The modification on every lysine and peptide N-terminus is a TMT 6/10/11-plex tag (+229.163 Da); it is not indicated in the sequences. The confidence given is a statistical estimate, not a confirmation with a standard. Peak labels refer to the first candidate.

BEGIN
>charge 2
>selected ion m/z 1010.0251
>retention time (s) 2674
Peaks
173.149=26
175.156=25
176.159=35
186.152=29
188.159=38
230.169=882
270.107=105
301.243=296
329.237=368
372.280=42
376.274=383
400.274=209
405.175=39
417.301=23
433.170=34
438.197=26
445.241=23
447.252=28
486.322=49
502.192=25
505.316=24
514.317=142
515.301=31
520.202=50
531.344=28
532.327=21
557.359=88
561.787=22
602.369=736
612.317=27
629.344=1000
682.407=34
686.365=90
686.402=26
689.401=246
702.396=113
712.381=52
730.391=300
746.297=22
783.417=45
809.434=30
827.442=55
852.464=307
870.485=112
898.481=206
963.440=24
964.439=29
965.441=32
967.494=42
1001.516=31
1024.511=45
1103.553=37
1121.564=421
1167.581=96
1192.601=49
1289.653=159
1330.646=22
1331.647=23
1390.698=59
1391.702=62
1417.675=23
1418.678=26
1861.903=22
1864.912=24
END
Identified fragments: 376.274 -> y1 +K, 505.316 -> y2 +E, 602.369 -> y3 +P, 689.401 -> y4 +S, 852.464 -> y5 +Y, 967.494 -> y6 +D, 1024.511 -> y7 +G, 1121.564 -> y8 +P, 1192.601 -> y9 +A, 1289.653 -> y10 +P, 1390.698 -> y11 +T, 329.237 -> b1 +V, 400.274 -> b2 +A, 514.317 -> b3 +N, 629.344 -> b4 +D, 730.391 -> b5 +T, 827.442 -> b6 +P, 898.481 -> b7 +A, 1167.581 -> b10 +PGD, 1330.646 -> b11 +Y, 1417.675 -> b12 +S, 1103.553 -> y8-H2O, 612.317 -> b4-NH3, 712.381 -> b5-H2O, 809.434 -> b6-H2O, 301.243 -> a1, 372.280 -> a2, 486.322 -> a3, 702.396 -> a5, 870.485 -> a7, 1001.516 -> p-NH3 2+, 270.107 -> internal PGD, 433.170 -> internal PGDY, 438.197 -> internal PAPGD, 520.202 -> internal PGDYS, 230.169 -> intact tag, 1331.647 -> b11 13C, 1391.702 -> y11 13C, 1418.678 -> b12 13C
Suggested sequence: VANDTPAPGDYSPEK 0.99
Modified residues: only the fixed ones | Monoisotopic mass: 2018.0362 Da | Cleavages seen: 14 of 14 | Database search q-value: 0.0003 | Stretches of unproven order: none

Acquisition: Species sampled: Drosophila melanogaster. Sample details: run type: fraction series; strain: w1118; material: thorax (skeletal muscle), male; mixed conditions: age 1 week and 8 weeks; fraction: 4. Enzyme used for proteolysis: trypsin. For these measurements the instrument was Orbitrap Fusion and fragmentation was done by HCD.